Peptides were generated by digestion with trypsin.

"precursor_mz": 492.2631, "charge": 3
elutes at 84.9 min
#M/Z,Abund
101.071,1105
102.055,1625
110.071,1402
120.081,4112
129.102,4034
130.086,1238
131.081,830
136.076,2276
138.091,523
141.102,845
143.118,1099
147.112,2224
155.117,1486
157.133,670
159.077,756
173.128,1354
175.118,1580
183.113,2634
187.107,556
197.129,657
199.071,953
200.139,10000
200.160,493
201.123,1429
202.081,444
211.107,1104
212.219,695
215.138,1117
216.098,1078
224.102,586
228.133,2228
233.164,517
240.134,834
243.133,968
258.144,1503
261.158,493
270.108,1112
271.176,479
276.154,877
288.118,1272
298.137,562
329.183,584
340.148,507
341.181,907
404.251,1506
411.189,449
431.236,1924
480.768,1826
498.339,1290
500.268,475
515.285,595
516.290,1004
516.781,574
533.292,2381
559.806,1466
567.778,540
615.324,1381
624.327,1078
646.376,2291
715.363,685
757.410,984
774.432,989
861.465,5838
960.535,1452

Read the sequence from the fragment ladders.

From precursor m/z 492.2631 and charge 3+, the neutral mass comes to 1473.767 Da.

Reading from the C-terminal end, the y series starts at water plus a proton (19.018):
y1 147.112: +128.094 = K
y2 276.154: +129.042 = E
y3 404.251: +128.097 = K
y4 533.292: +129.041 = E
y5 646.376: +113.084 = L/I
y6 774.432: +128.056 = Q
y7 861.465: +87.033 = S
y8 960.535: +99.070 = V
Gap from the last y ion to MH+: 514.24 = unidentified residues

Reading, N- to C-terminus: (514.24 Da)VSQLEKEK (unresolved stretches are given as masses). Each L may be isoleucine.

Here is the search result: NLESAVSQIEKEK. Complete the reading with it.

514.24: NLESA, 514.239 by calculation
The peptide's calculated mass is 1473.767 Da.

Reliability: 0.99
Ions assigned: [(101.07, "immonium Q"), (102.06, "immonium E"), (129.10, "y1-18"), (130.09, "y1-17"), (131.08, "internal SA-28"), (147.11, "y1"), (159.08, "internal SA"), (187.11, "internal VS"), (200.14, "a2"), (211.11, "b2-17"), (215.14, "internal LE-28"), (216.10, "internal SQ"), (228.13, "b2"), (243.13, "internal LE"), (258.14, "y2-18"), (270.11, "internal ESA-18"), (276.15, "y2"), (288.12, "internal ESA"), (329.18, "a3"), (340.15, "b3-17"), (404.25, "y3"), (431.24, "y7^2"), (480.77, "y8^2"), (500.27, "internal IEKE"), (515.29, "y4-18"), (516.29, "y9^2"), (533.29, "y4"), (559.81, "y10^2"), (615.32, "y11-18^2"), (624.33, "y11^2"), (646.38, "y5"), (757.41, "y6-17"), (774.43, "y6"), (861.47, "y7"), (960.54, "y8")]